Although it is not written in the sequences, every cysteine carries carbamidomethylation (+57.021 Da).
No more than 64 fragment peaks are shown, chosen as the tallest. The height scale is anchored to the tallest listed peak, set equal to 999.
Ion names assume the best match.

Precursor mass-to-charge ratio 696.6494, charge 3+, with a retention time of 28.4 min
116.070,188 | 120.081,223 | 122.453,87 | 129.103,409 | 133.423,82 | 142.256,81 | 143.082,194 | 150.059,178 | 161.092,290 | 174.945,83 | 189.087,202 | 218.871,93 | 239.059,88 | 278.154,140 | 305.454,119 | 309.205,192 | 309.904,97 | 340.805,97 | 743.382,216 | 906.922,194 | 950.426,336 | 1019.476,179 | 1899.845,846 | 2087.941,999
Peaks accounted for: y1 +M = 150.059; y2 +K = 278.154; y6 = 743.382; y8 +FE = 1019.476; y15^2 = 906.922; y16 +S = 1899.845; y16^2 = 950.426; b2 +ST = 189.087; a2 = 161.092; prec = 2087.941; Imm-F = 120.081
Best match: STSYNRGDSTFESKSYKM - 90%
Formula: C88H134N24O33S; Calculated mass: 2086.9266 Da; Mass error: -0.1 ppm; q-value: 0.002; Neutral mass: 2086.926 Da; Residues the ladder does not order: S1-T2, Y4-T10, F11-E12, S13-Y16

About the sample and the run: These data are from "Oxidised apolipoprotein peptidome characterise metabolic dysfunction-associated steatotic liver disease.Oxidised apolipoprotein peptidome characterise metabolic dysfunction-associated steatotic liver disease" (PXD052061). Organism: Homo sapiens. Serum extracted with two acetonitrile-based methods (low molecular weight proteomics with trypsin digestion; endogenous peptidomics); untargeted LC-MS/MS on Q Exactive, label free, analysed with PEAKS. Sample conditions: material: serum. The peptides went into the measurement without being digested by a protease. Note that the instrument was Q Exactive.